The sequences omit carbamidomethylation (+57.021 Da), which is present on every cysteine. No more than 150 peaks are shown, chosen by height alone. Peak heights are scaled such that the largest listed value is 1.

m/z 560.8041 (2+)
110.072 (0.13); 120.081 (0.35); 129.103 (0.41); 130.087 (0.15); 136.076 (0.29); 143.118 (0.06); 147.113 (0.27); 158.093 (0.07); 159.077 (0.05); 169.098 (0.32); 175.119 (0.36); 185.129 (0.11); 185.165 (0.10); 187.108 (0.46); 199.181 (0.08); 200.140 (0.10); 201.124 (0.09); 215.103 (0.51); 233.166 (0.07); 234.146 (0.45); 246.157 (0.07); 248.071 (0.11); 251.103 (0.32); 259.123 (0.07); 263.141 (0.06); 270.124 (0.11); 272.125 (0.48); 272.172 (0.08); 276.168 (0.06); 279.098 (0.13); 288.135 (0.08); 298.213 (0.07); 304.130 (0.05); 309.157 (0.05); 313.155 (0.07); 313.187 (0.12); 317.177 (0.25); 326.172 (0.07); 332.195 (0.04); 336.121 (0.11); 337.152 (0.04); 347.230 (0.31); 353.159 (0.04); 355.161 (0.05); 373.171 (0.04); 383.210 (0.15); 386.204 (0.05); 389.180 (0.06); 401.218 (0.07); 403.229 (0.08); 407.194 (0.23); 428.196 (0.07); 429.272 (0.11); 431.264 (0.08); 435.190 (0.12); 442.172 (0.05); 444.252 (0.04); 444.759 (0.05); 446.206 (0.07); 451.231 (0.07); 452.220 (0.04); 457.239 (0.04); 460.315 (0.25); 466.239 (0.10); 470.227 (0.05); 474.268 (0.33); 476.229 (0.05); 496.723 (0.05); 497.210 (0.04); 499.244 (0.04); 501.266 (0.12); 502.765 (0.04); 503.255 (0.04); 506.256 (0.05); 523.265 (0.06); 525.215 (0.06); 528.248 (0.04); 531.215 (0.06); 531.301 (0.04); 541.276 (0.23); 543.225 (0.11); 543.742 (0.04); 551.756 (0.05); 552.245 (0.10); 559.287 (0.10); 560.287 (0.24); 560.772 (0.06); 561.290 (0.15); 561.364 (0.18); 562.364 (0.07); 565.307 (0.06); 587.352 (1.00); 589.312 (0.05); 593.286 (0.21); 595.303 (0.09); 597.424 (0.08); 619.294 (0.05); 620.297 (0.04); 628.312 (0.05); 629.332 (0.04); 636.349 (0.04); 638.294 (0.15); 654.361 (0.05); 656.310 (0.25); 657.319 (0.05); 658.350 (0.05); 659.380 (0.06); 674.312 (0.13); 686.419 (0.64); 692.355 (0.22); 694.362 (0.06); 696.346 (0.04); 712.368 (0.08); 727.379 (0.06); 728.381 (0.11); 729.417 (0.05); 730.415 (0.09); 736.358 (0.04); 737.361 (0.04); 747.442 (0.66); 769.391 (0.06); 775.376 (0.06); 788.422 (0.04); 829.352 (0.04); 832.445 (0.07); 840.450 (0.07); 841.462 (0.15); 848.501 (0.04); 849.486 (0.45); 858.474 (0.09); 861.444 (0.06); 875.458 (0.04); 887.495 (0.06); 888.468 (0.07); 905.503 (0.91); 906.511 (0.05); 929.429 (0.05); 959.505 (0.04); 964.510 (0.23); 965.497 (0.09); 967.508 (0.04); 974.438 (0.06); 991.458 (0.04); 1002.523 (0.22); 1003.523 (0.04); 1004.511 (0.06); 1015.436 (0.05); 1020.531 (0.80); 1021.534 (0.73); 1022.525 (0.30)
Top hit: VGDYVLALDR (0.99)
Elemental formula: C50H81N13O16 | Monoisotopic mass: 1119.5924 Da | Backbone bonds with an ion: 7 of 9 | From protein: Hint domain-containing protein (g.48246, A0A1B6FRX9) | Protein positions: 29-38 | Residues whose order the peaks leave open: V1-G2, L8-D9
Explained peaks: 129.103 (a2+) | 136.076 (imm Y) | 158.093 (y1-NH3+) | 175.119 (y1+) | 272.125 (b3+) | 298.213 (internal-LAL) | 336.121 (internal-GDY) | 386.204 (y3-NH3+) | 403.229 (y3+) | 407.194 (a4+) | 435.190 (b4+) | 457.239 (y4-NH3+) | 474.268 (y4+) | 587.352 (y5+) | 629.332 (b6-H2O+) | 686.419 (y6+) | 849.486 (y7+) | 964.510 (y8+) | 1004.511 (y9-NH3+)
Probable second peptide in the scan: VDGTWTLISK [z=2] - 147.113 (y1+) | 215.103 (b2+) | 234.146 (y2+) | 347.230 (y3+) | 373.171 (b4+) | 460.315 (y4+) | 561.364 (y5+) | 747.442 (y6+)

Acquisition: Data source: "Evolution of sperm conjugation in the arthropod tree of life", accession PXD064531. Sample details: organism: Cuerna striata; material: spermatostyles (pooled from several males); extract: SDS-PAGE gel slice, in-gel tryptic digest; fraction: gel slice 4. Digestion of the proteins employed trypsin. The mass spectrometer was Orbitrap Fusion Lumos.